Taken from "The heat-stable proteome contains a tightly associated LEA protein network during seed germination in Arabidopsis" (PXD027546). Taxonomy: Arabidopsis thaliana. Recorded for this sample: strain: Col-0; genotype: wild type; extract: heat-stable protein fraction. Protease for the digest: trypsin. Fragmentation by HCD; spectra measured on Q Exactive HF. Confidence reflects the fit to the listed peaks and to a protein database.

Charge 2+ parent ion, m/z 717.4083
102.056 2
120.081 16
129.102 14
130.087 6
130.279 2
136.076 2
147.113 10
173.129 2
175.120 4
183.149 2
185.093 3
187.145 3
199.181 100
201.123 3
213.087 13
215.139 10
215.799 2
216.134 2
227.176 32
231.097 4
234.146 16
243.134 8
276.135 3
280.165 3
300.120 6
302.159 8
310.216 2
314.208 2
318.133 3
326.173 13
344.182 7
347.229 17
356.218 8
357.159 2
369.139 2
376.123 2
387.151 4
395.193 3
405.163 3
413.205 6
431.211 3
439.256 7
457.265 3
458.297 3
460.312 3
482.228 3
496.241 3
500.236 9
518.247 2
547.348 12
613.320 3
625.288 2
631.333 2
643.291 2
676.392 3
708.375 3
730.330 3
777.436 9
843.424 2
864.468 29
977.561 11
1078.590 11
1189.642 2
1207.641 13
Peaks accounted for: imm E at 102.056; y1-H2O at 129.102; y1-NH3 at 130.087; y1 at 147.113; int(LS-CO) at 173.129; int(TL-CO) at 187.145; a2 at 199.181; int(LS) at 201.123; int(ET-H2O) at 213.087; int(TL) at 215.139; y2-H2O at 216.134; b2 at 227.176; int(ET) at 231.097; y2 at 234.146; int(IE) at 243.134; int(STE-H2O) at 300.120; int(SIL) at 314.208; int(STE) at 318.133; int(IET-H2O) at 326.173; int(IET) at 344.182; y3 at 347.229; b3 at 356.218; int(STES) at 405.163; int(ETLS) at 431.211; b4-H2O at 439.256; b4 at 457.265; y4 at 460.312; y5 at 547.348; y6 at 676.392; y7 at 777.436; y8 at 864.468; y9 at 977.561; y10 at 1078.590; y11-H2O at 1189.642; y11 at 1207.641
Likeliest peptide: LIETLSTESILSK (0.99)
Mods: none | Molecular formula: C63H112N14O23 | Calculated monoisotopic mass: 1432.8025 Da | Mass error: -0.3 ppm | Matched intensity: 79% | Backbone bonds with an ion: 11 of 12 | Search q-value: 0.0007